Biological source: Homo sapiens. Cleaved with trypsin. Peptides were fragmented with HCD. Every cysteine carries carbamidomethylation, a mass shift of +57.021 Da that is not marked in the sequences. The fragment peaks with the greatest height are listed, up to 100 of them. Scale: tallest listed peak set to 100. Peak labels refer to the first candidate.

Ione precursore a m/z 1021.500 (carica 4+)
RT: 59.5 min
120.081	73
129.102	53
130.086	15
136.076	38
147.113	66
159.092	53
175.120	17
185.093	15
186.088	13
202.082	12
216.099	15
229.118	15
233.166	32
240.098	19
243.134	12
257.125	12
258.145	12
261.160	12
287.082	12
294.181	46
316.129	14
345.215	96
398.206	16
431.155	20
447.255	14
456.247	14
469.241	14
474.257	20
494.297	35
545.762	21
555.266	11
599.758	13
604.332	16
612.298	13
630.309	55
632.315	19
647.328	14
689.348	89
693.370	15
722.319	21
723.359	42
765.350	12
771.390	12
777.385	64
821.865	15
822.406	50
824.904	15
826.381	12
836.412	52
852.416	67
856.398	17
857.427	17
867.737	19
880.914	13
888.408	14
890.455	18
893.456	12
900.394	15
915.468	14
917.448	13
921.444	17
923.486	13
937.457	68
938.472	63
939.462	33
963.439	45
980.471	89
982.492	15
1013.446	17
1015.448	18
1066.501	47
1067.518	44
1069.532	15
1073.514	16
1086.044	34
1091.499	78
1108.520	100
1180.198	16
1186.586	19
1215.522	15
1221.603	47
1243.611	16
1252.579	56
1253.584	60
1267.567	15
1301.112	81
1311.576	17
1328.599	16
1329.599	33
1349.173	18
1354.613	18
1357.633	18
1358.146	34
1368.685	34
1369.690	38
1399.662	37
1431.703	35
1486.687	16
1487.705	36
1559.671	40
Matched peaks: 147.11 y(1), 294.18 y(2), 494.30 y(4), 723.36 y(6), 852.42 y(7), 980.47 y(8), 1108.52 y(9), 1221.60 y(10), 1368.69 y(11), 630.31 b(6), 923.49 b(9), 857.43 b(17)²⁺, 1086.04 b(21)²⁺, 1243.61 b(23)²⁺, 1301.11 b(24)²⁺, 867.74 b(24)³⁺, 1357.63 b(25)²⁺, 1487.71 b(27)²⁺, 129.10 y(1)-H2O, 130.09 y(1)-NH3, 963.44 y(8)-NH3, 1091.50 y(9)-NH3, 545.76 y(9)-H2O²⁺, 612.30 b(6)-H2O, 258.15 int VGT, 431.16 int WED, 456.25 int PVGTT, 120.08 Imm-F, 159.09 Imm-W, 1358.15 b(25)²⁺ isotope, 1369.69 y(11) isotope
Interpretation: VDTGKEPPVGTTTSTQNKPMTWEDIFIQQENDSIFK picked at isotope +1 - high, 90%
PTMs: none | Molecular formula: C179H277N45O62S | Calculated monoisotopic mass: 4080.9626 Da | Intensity explained: 43% | From protein: Transcriptional regulator Kaiso (ZBTB33, Q86T24) | Residues: 619-654 | Observed mass: 4081.971 Da (M+1 peak)
Probable co-eluting peptide: SNIDQSFWETFGSAEPTK/2 at m/z 1022.47, with 202.08 b(2), 345.22 y(3), 474.26 y(4), 689.35 y(7), 836.41 y(8), 937.46 y(9), 1066.50 y(10), 1252.58 y(11), 1399.66 y(12), 1486.69 y(13)